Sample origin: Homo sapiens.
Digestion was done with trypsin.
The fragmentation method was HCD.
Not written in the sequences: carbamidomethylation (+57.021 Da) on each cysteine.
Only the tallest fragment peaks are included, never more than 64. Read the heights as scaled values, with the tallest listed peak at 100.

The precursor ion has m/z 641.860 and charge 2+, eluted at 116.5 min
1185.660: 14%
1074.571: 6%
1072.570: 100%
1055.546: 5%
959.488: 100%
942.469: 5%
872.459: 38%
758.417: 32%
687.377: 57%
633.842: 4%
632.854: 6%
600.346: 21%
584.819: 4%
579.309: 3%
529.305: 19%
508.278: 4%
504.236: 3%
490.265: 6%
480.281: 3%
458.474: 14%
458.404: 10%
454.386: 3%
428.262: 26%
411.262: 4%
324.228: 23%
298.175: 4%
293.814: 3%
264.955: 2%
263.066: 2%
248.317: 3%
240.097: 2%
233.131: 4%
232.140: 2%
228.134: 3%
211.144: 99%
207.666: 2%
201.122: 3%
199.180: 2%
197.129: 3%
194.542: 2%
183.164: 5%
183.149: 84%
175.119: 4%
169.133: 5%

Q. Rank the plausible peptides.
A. PLLSNASATPVGR
Confidence: near certain, 99%

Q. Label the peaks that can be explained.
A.
ion	m/z
y11	1072.57
y10	959.49
b2	211.14
a2	183.15
y7	687.38
y9	872.46
y8	758.42
y4	428.26
b3	324.23
y6	600.35
y5	529.31
y12	1185.66
precursor-H2O²⁺	632.85
y10-NH3	942.47
internal PV-CO	169.13
y11-NH3	1055.55
y1	175.12
y12-NH3²⁺	584.82
b5-NH3	508.28
b4	411.26
internal TPV	298.18
internal LS	201.12
b6-NH3	579.31
internal PV	197.13
y2	232.14

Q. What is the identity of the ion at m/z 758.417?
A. The identity of the m/z 758.417 peak is y8: the last 8 residues (ASATPVGR), charge 1+.

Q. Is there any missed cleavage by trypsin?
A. None present.